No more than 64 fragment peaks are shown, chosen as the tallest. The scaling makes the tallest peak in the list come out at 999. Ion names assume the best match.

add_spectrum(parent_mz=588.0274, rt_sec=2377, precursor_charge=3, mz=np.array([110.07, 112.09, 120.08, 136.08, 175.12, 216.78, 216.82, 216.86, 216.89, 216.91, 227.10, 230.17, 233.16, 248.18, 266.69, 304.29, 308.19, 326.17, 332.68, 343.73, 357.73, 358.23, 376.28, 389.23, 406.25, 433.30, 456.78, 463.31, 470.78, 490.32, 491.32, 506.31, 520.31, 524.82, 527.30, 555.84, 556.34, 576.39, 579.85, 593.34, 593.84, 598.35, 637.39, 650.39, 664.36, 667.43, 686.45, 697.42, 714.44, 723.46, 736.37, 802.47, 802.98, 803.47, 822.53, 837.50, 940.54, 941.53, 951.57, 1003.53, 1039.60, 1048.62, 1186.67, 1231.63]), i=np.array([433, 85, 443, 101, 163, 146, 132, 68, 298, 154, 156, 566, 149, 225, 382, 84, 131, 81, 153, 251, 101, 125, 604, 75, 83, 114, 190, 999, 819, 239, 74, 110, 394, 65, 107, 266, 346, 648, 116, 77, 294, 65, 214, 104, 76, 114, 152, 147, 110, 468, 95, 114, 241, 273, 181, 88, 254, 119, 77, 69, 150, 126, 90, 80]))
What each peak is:
463.31,y2
470.78,b6^2
576.39,y3
376.28,y1
230.17,tag ion
723.46,y4
120.08,imm. F
520.31,b7^2
593.84,b8^2
940.54,b6
822.53,y5
227.10,internal-PE
686.45,a4
1039.60,b7
697.42,b4-NH3
308.19,b3^2
1048.62,y7
714.44,b4
650.39,b9^2
357.73,b4^2
1186.67,b8
112.09,imm. R-NH3
406.25,b5^2
326.17,internal-VPE
951.57,y6
524.82,y7^2
598.35,b3-NH3
Proposed peptide: [TMT6plex]-RTQVPEVFLSK[TMT6plex] (high, 99%)
Chemical formula: C75[13C]8H138N18[15N]2O21
Precursor error: +2.8 ppm
Explained intensity: 55%
Cleavages seen: 8 of 10
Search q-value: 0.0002
Measured neutral mass: 1761.060 Da
Order taken from the database: R1-Q3

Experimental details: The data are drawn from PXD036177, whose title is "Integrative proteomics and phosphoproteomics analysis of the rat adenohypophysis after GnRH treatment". Sample organism: Rattus norvegicus. Experimental condition: material: adenohypophysis; multiplexed conditions: negative control and GnRH (gonadorelin) treated. The protease here was trypsin. The fragmentation method was HCD, and the measurements were made on Q Exactive HF.